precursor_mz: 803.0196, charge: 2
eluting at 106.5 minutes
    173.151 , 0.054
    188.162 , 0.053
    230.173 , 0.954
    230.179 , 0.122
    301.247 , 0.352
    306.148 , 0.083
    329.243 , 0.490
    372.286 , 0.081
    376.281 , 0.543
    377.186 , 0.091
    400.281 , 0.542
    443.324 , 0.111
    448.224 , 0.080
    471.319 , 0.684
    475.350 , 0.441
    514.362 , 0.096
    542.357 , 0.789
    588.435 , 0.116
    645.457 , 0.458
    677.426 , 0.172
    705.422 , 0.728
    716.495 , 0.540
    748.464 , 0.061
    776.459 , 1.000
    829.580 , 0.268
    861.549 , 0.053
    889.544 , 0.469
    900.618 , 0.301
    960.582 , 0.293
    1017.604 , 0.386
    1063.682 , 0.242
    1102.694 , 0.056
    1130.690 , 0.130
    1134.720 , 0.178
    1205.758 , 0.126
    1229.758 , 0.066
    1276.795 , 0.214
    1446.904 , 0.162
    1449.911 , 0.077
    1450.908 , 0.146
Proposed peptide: [+229.1629]-VAAAYAIAGIVK[+229.1629]
Confidence in the match: near certain
Modified residues: a TMT 6/10/11-plex tag on the N-terminus and a TMT 6/10/11-plex tag on K12
Formula: C70[13C]8H131N15[15N]2O18
Calculated mass: 1604.0067 Da
Precursor error: +11.2 ppm
Matched intensity: 94%
Bonds covered: 11 of 11
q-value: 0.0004
Source protein: Malate dehydrogenase (Oxaloacetate-decarboxylating) (NADP(+)) (Dhaf_3085, B8G047)
Observed mass: 1604.025 Da
Ion assignments:
230.173  cleaved tag
301.247  a1+
306.148  int. AAY
329.243  b1+
372.286  a2+
376.281  y1+
377.186  int. AAAY
400.281  b2+
443.324  a3+
471.319  b3+
475.350  y2+
514.362  a4+
542.357  b4+
588.435  y3+
645.457  y4+
677.426  a5+
705.422  b5+
716.495  y5+
748.464  a6+
776.459  b6+
829.580  y6+
861.549  a7+
889.544  b7+
900.618  y7+
960.582  b8+
1017.604  b9+
1063.682  y8+
1102.694  a10+
1130.690  b10+
1134.720  y9+
1205.758  y10+
1229.758  b11+
1276.795  y11+

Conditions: Sample from Desulfitobacterium hafniense DCB-2. Digested with trypsin. Acquisition details: instrument Orbitrap Fusion Lumos, fragmentation HCD.